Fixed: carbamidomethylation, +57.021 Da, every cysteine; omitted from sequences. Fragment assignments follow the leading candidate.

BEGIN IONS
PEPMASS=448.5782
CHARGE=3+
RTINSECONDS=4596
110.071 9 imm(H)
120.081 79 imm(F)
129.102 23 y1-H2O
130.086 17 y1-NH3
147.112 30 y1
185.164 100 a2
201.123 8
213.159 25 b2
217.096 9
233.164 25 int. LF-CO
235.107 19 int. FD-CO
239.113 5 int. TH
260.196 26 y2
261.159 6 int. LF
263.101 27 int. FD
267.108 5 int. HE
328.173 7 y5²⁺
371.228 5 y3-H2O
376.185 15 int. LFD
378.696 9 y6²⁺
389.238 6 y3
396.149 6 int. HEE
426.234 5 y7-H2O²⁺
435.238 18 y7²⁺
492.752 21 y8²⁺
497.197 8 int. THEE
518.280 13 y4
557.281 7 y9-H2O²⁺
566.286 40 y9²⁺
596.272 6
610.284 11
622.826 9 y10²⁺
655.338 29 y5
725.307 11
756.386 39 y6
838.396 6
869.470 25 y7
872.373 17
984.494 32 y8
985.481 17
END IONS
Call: VLFDLTHEELK - confident, 99%
Calculated monoisotopic mass: 1342.7133 Da
Mass error: -0.4 ppm
Order not fixed by the main ion series: none

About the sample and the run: In terms of species, the sample is from Marchantia polymorpha. Proteins were proteolysed with trypsin. Run on Q Exactive Plus, fragmented with HCD.